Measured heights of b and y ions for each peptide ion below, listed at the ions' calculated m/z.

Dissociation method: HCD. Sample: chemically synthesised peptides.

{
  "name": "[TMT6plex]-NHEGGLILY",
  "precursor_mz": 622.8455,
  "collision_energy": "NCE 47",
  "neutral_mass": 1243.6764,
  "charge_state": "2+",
  "peakList": [[182.081, 80, "y1"], [295.165, 30, "y2"], [334.172, 750, "b4^2"], [344.213, 400, "b1"], [362.682, 1000, "b5^2"], [419.224, 20, "b6^2"], [481.272, 600, "b2"], [610.315, 200, "b3"], [667.336, 230, "b4"], [724.358, 890, "b5"], [837.442, 140, "b6"]]
}

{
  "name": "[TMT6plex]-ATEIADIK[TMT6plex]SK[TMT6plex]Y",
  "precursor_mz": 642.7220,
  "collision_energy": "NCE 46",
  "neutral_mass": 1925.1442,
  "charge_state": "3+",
  "peakList": [[301.207, 410, "b1"], [402.255, 280, "b2"], [492.318, 20, "y4^2"], [531.298, 1000, "b3"], [539.339, 190, "y2"], [548.860, 250, "y5^2"], [606.374, 30, "y6^2"], [626.371, 420, "y3"], [641.892, 30, "y7^2"], [644.382, 330, "b4"], [650.897, 60, "b8^2"], [694.414, 30, "b9^2"], [715.419, 210, "b5"], [813.479, 30, "y10^2"], [830.446, 960, "b6"], [943.530, 150, "b7"], [983.629, 70, "y4"], [1096.713, 50, "y5"], [1211.740, 50, "y6"], [1282.777, 30, "y7"]]
}

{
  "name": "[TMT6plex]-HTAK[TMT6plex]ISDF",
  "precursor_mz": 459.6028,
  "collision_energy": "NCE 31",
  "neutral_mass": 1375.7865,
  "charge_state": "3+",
  "peakList": [[166.086, 230, "y1"], [184.118, 50, "b1^2"], [234.642, 130, "b2^2"], [270.161, 90, "b3^2"], [281.113, 100, "y2"], [367.229, 210, "b1"], [368.145, 10, "y3"], [448.790, 1000, "b4^2"], [455.266, 30, "y6^2"], [468.277, 60, "b2"], [505.332, 280, "b5^2"], [539.314, 50, "b3"], [548.848, 160, "b6^2"], [606.361, 530, "b7^2"], [838.487, 70, "y5"], [909.524, 30, "y6"]]
}

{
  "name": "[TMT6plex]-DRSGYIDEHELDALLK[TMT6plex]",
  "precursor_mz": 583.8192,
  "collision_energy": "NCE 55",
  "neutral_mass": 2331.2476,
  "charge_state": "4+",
  "peakList": [[251.153, 90, "b2^2"], [294.669, 20, "b3^2"], [323.180, 80, "b4^2"], [345.197, 150, "b1"], [376.276, 420, "y1"], [404.711, 160, "b5^2"], [461.253, 90, "b6^2"], [489.360, 220, "y2"], [501.298, 20, "b2"], [518.767, 1000, "b7^2"], [583.288, 160, "b8^2"], [588.330, 10, "b3"], [602.444, 30, "y3"], [645.352, 20, "b4"], [673.481, 20, "y4"], [808.415, 60, "b5"], [921.499, 10, "b6"], [1036.526, 90, "b7"], [1165.569, 20, "b8"]]
}

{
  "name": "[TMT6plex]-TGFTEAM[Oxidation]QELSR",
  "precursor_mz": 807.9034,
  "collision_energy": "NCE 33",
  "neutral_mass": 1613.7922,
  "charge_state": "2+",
  "peakList": [[175.119, 1000, "y1"], [331.218, 800, "b1"], [375.235, 600, "y3"], [388.239, 400, "b2"], [535.308, 600, "b3"], [632.336, 200, "y5"], [636.355, 200, "b4"], [765.398, 800, "b5"], [836.435, 600, "b6"], [983.471, 200, "b7"]]
}

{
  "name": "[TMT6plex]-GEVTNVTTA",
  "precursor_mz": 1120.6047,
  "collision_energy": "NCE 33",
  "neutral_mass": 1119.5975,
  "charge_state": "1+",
  "peakList": [[287.192, 50, "b1"], [416.234, 380, "b2"], [515.303, 460, "b3"], [616.350, 370, "b4"], [730.393, 1000, "b5"], [829.462, 680, "b6"], [930.509, 380, "b7"], [1031.557, 90, "b8"]]
}

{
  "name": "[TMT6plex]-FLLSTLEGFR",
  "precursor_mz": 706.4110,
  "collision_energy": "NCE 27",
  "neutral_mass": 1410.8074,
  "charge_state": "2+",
  "peakList": [[175.119, 370, "y1"], [322.187, 20, "y2"], [377.239, 590, "b1"], [379.209, 1000, "y3"], [490.323, 370, "b2"], [508.251, 40, "y4"], [603.407, 260, "b3"], [621.336, 50, "y5"], [690.439, 70, "b4"], [722.383, 60, "y6"], [791.486, 80, "b5"], [809.415, 180, "y7"], [904.570, 90, "b6"], [922.499, 170, "y8"], [1033.613, 280, "b7"], [1035.583, 210, "y9"], [1090.635, 70, "b8"], [1237.703, 60, "b9"]]
}

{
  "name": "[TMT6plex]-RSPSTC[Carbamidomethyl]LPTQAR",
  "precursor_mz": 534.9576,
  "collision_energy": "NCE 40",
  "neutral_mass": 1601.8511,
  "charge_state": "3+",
  "peakList": [[175.119, 330, "y1"], [193.639, 100, "b1^2"], [237.155, 50, "b2^2"], [246.156, 50, "y2"], [286.661, 100, "y5^2"], [329.198, 50, "b4^2"], [374.215, 70, "y3"], [379.722, 50, "b5^2"], [386.271, 40, "b1"], [459.737, 360, "b6^2"], [473.303, 20, "b2"], [475.262, 190, "y4"], [516.279, 220, "b7^2"], [564.805, 40, "b8^2"], [572.315, 1000, "y5"], [615.329, 90, "b9^2"], [679.358, 40, "b10^2"], [685.399, 150, "y6"], [714.877, 30, "b11^2"], [758.436, 30, "b5"], [845.430, 110, "y7"], [918.466, 50, "b6"], [946.477, 40, "y8"], [1031.551, 50, "b7"], [1033.510, 30, "y9"], [1130.562, 60, "y10"], [1217.594, 20, "y11"]]
}

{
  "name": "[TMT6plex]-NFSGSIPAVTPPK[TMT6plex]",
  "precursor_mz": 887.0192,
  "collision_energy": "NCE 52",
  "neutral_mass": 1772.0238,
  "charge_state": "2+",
  "peakList": [[344.213, 1000, "b1"], [376.276, 860, "y1"], [473.328, 710, "y2"], [491.282, 420, "b2"], [570.381, 220, "y3"], [578.314, 380, "b3"], [635.335, 520, "b4"], [671.429, 20, "y4"], [715.416, 20, "y12^2"], [722.367, 680, "b5"], [835.451, 120, "b6"], [932.504, 20, "b7"], [1003.541, 20, "b8"]]
}

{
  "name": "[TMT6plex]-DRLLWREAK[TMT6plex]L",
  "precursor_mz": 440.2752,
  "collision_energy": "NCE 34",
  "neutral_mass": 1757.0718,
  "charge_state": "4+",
  "peakList": [[132.102, 143, "y1"], [251.153, 403, "b2^2"], [307.695, 39, "b3^2"], [345.197, 428, "b1"], [357.220, 195, "b6^3"], [364.237, 130, "b4^2"], [400.235, 130, "b7^3"], [423.274, 143, "y5^2"], [423.914, 52, "b8^3"], [457.276, 195, "b5^2"], [471.968, 428, "y9^3"], [489.360, 428, "y2"], [516.314, 1000, "y6^2"], [535.327, 883, "b6^2"], [560.397, 182, "y3"], [572.856, 727, "y7^2"], [629.398, 416, "y8^2"], [635.367, 104, "b8^2"], [689.440, 130, "y4"]]
}

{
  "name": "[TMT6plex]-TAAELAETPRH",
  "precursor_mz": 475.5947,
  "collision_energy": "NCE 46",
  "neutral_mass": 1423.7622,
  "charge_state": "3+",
  "peakList": [[156.077, 560, "y1"], [205.119, 90, "y3^2"], [255.643, 30, "y4^2"], [312.178, 70, "y2"], [331.218, 420, "b1"], [402.255, 940, "b2"], [409.231, 300, "y3"], [473.292, 1000, "b3"], [510.278, 150, "y4"], [602.335, 990, "b4"], [639.321, 110, "y5"], [710.358, 110, "y6"], [715.419, 120, "b5"], [786.456, 30, "b6"], [823.442, 10, "y7"]]
}

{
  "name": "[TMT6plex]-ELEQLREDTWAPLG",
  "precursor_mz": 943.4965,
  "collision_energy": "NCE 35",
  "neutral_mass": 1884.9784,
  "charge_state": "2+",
  "peakList": [[189.123, 130, "y2"], [286.176, 810, "y3"], [357.213, 120, "y4"], [359.213, 300, "b1"], [472.297, 110, "b2"], [564.317, 50, "b7^2"], [601.339, 200, "b3"], [621.830, 920, "b8^2"], [672.354, 280, "b9^2"], [729.398, 240, "b4"], [765.393, 640, "b10^2"], [800.912, 1000, "b11^2"], [842.482, 130, "b5"], [849.438, 260, "b12^2"], [905.980, 190, "b13^2"], [998.583, 30, "b6"], [1044.511, 50, "y9"], [1127.626, 20, "b7"], [1157.595, 50, "y10"], [1242.653, 220, "b8"], [1285.654, 90, "y11"], [1343.700, 90, "b9"], [1414.696, 90, "y12"], [1527.780, 130, "y13"], [1529.780, 120, "b10"], [1600.817, 290, "b11"]]
}

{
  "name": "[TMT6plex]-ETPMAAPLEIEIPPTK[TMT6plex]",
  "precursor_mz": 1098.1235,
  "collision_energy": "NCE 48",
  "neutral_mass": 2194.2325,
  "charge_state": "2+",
  "peakList": [[359.213, 1000, "b1"], [376.276, 460, "y1"], [460.260, 800, "b2"], [477.323, 150, "y2"], [557.313, 80, "b3"], [574.376, 610, "y3"], [671.429, 650, "y4"], [688.354, 620, "b4"], [759.391, 620, "b5"], [830.428, 470, "b6"], [927.481, 20, "b7"], [1040.565, 20, "b8"], [1169.607, 50, "b9"]]
}

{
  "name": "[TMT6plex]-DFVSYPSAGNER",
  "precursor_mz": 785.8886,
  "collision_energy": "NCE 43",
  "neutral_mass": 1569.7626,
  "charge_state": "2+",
  "peakList": [[175.119, 480, "y1"], [304.162, 80, "y2"], [345.197, 1000, "b1"], [418.204, 40, "y3"], [475.226, 70, "y4"], [492.266, 550, "b2"], [546.263, 70, "y5"], [591.334, 360, "b3"], [633.295, 40, "y6"], [678.366, 430, "b4"], [730.348, 250, "y7"], [841.429, 170, "b5"], [893.411, 70, "y8"], [980.443, 130, "y9"], [1025.514, 20, "b7"], [1079.512, 50, "y10"], [1226.580, 180, "y11"]]
}